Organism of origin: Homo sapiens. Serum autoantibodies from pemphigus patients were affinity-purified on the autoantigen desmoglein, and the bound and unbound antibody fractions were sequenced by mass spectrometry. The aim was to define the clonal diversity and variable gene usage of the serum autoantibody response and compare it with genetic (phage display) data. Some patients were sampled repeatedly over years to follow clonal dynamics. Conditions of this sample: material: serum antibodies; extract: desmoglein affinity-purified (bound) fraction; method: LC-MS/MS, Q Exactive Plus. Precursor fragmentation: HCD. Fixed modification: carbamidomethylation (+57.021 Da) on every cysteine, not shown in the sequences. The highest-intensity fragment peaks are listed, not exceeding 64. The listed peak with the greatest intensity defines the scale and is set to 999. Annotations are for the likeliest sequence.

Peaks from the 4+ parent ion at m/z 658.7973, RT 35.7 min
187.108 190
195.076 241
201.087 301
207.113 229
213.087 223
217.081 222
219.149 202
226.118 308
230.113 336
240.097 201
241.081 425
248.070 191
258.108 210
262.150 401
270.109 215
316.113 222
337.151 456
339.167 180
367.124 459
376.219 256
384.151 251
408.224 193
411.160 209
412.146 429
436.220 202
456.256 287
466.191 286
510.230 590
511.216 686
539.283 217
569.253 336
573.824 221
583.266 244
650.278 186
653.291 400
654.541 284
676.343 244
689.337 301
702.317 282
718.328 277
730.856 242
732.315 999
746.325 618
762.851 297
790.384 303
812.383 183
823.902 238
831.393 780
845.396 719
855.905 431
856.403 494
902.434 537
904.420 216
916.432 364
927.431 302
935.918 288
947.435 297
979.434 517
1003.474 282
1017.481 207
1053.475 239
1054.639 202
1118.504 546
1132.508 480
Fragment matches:
376.22	y3
539.28	y4
676.34	y5
226.12	y5^3+
790.38	y6
689.34	y11^2+
762.85	y12^2+
812.38	y13^2+
855.91	y14^2+
935.92	y15^2+
979.43	y16^2+
653.29	y16^3+
702.32	y17^3+
258.11	b2
730.86	y12-CH4SO^2+
823.90	y14-CH4SO^2+
947.44	y16-CH4SO^2+
240.10	b2-H2O
241.08	b2-NH3
411.16	b4-H2O
412.15	b4-NH3
510.23	b5-H2O
511.22	b5-NH3
230.11	a2
654.54	precursor-NH3^4+
856.40	y14^2+ 13C
Proposed sequence: QEGNVFSCSVM(+15.99)HEALHNHYTQK 99%
Elemental formula: C111H166N34O37S2; Calculated mass: 2631.1595 Da; Precursor error: +0.2 ppm; Share of listed intensity explained: 41%; Cleavages seen: 12 of 21; Species: Homo sapiens; Residues whose order the peaks leave open: Q1-E2, G3-V5, H12-H16, T20-K22